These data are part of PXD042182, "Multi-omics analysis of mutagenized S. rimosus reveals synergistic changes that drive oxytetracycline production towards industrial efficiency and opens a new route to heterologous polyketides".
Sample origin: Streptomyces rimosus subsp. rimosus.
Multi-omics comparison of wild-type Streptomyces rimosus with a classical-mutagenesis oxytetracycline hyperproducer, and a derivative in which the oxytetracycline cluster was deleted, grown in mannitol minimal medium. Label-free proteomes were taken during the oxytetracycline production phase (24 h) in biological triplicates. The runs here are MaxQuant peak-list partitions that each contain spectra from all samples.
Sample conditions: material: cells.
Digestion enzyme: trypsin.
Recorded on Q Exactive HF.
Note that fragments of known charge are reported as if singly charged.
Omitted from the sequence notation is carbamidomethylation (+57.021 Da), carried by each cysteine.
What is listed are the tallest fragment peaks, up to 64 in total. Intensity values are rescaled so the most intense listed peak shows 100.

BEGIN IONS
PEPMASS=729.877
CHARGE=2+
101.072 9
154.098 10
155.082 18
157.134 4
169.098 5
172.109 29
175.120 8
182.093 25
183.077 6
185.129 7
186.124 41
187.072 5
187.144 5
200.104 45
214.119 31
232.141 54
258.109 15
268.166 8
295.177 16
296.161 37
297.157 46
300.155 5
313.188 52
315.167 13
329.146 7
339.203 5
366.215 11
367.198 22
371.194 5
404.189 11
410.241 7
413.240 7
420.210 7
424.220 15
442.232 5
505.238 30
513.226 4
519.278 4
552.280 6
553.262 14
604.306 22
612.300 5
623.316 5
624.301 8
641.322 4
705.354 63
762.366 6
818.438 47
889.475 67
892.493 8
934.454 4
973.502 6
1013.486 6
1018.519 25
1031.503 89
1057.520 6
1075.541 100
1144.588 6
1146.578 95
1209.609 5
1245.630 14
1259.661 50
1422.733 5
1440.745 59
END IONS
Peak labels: {"y11": 1075.54, "y12": 1146.58, "y9": 889.48, "y7": 705.35, "y2": 232.14, "b3": 313.19, "y13": 1259.66, "y8": 818.44, "b2": 200.10, "b3-NH3": 296.16, "y5": 505.24, "a2": 172.11, "b2-H2O": 182.09, "y10": 1018.52, "y6": 604.31, "b4-NH3": 367.20, "b3-H2O": 295.18, "b5-NH3": 424.22, "int AGE": 258.11, "b6-NH3": 553.26, "b4-H2O": 366.22, "y4": 404.19, "a1": 101.07, "y1": 175.12, "b7-NH3": 624.30, "int AGEA": 329.15, "int AL": 185.13, "b2-NH3": 183.08, "b6-H2O": 552.28, "y11-H2O": 1057.52, "b13-H2O": 1209.61, "int GE": 187.07, "int LAGE": 371.19, "b7-H2O": 623.32, "int AL-CO": 157.13, "b7": 641.32}
Possible sequences:
#1 QALAGEALTVTGDGR, probability 0.99
Modified residues: none
Elemental formula: C60H103N19O23
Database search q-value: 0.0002
Source protein: dTDP-glucose 4,6-dehydratase (strE2, A0ABY3YWX4)
Taxon: Streptomyces rimosus
Observed mass: 1457.739 Da